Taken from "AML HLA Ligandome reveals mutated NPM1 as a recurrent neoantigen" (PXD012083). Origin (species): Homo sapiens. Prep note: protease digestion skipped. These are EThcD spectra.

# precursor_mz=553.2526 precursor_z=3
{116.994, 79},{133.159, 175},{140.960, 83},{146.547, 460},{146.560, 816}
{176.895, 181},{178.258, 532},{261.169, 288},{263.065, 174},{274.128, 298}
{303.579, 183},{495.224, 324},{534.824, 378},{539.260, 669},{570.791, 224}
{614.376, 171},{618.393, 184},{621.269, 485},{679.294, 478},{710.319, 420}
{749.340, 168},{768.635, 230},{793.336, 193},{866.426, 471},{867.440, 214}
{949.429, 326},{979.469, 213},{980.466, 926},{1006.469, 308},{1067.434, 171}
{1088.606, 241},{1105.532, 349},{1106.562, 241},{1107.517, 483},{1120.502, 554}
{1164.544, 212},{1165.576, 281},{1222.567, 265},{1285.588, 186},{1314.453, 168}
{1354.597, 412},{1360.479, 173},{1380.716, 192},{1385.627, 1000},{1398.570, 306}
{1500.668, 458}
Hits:
1. SRDYNGRNQGGYDR	confident, 99%
Chemical formula: C66H100N26O25
Calculated monoisotopic mass: 1656.7353 Da
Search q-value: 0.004
Source protein: RNA-binding protein 3 (RBM3, P98179)
Observed mass: 1656.736 Da
Order taken from the database: S1-R2, D3-Y4, Q9-G11
Peak labels: c2 (261.169), z2 (274.128), z4+H (495.224), c4 (539.260), z6 (679.294), c6 (710.319), z7 (793.336), c7 (866.426), z8 (949.429), c8 (980.466), z9 (1006.469), c9-H (1107.517), z10 (1120.502), c10-H (1164.544), c11 (1222.567), c12 (1385.627), z12 (1398.570), c13 (1500.668)